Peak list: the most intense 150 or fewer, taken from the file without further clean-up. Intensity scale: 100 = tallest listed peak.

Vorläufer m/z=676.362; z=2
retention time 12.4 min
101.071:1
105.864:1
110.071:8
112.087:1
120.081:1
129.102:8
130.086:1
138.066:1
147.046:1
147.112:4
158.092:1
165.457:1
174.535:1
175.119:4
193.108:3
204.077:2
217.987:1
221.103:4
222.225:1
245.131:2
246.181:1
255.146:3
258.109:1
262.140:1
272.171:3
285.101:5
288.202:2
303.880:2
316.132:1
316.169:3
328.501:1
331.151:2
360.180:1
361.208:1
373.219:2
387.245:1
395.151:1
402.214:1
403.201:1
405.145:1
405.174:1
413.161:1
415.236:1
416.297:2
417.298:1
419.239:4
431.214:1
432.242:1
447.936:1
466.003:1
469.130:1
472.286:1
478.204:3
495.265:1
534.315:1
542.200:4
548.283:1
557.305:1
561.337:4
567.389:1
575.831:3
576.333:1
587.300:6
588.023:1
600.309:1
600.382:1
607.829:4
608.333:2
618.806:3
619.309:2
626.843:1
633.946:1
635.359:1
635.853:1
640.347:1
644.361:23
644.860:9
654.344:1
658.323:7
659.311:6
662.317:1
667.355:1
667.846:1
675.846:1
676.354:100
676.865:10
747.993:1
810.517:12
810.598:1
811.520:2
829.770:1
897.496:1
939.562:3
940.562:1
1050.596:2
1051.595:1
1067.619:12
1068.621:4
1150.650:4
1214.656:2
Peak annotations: [(101.071, "imm Q"), (110.071, "imm H"), (112.087, "imm R-NH3"), (158.092, "y1-NH3"), (175.119, "y1"), (221.103, "b2-CH4SO"), (255.146, "y2-NH3"), (272.171, "y2"), (285.101, "b2"), (373.219, "y3"), (395.151, "b3-H2O"), (405.145, "int. M(ox)QE"), (413.161, "b3"), (472.286, "y4"), (478.204, "b4-CH4SO"), (534.315, "y9 2+"), (542.200, "b4"), (575.831, "y10-CH4SO 2+"), (576.333, "y10-CH4SO 2+ iso1"), (600.382, "y5"), (607.829, "y10 2+"), (608.333, "y10 2+ iso1"), (644.361, "prec-CH4SO 2+"), (644.860, "prec-CH4SO 2+ iso1"), (667.355, "prec-H2O 2+"), (667.846, "prec-NH3 2+"), (810.517, "y7"), (811.520, "y7 iso1"), (939.562, "y8"), (940.562, "y8 iso1"), (1050.596, "y9-NH3"), (1051.595, "y9-NH3 iso1"), (1067.619, "y9"), (1068.621, "y9 iso1"), (1150.650, "y10-CH4SO"), (1214.656, "y10")]
Rank 1: HM(ox)QEPLKVTPR
Probability correct: 99%
Monoisotopic mass: 1350.7078 Da; Intensity explained: 39%; Cleavages seen: 9 of 10; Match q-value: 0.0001; Protein match: Microtubule-associated protein 1A (MAP1A, P78559); Measured neutral mass: 1350.709 Da; Order not shown by the fragments: P5-L6

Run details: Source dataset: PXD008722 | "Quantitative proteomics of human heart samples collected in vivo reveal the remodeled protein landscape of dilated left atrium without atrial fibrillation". Derived from Homo sapiens. Sample conditions: material: right atrium biopsy; clinical group: mitral valve regurgitation; fraction: 10. Digestion of the proteins employed trypsin. Fragmentation by HCD; spectra measured on Q Exactive.